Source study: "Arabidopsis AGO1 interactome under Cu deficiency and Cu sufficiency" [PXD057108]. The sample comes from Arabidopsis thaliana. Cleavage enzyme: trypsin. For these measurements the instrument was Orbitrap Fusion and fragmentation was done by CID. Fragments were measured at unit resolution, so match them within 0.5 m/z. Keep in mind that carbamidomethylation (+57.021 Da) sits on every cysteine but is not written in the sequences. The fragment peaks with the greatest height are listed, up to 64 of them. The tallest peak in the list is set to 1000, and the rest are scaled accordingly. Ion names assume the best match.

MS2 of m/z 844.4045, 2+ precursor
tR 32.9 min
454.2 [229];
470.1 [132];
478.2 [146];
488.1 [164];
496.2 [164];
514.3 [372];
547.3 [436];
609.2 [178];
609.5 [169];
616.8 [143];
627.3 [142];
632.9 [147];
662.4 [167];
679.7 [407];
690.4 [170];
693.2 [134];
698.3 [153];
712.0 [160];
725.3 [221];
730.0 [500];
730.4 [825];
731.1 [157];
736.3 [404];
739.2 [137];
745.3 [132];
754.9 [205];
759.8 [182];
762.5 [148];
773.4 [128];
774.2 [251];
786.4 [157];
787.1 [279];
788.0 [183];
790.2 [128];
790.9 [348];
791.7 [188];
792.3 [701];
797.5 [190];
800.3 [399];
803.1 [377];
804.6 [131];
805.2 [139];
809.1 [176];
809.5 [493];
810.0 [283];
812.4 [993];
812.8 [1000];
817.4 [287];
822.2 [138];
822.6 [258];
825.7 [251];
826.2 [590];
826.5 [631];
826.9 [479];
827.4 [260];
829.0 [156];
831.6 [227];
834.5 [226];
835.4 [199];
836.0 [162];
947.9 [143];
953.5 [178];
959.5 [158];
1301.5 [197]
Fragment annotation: y4 at 454.2, y7 at 725.3, y9 at 959.5, y13 at 1301.5, y14^2+ at 679.7, y15^2+ at 736.3
Potential peptides:
1) SEIGSGPTSM(ox)VGDIHGK, probability 90%
Modifications: oxidation on M10; Molecular formula: C69H114N20O27S; Mass error: +3.6 ppm; Explained intensity: 9%; Backbone bonds with an ion: 6 of 16; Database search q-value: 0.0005; Measured neutral mass: 1686.794 Da; Residues the ladder does not order: S1-E2, S5-T8, S9-M10, V11-D13, I14-K17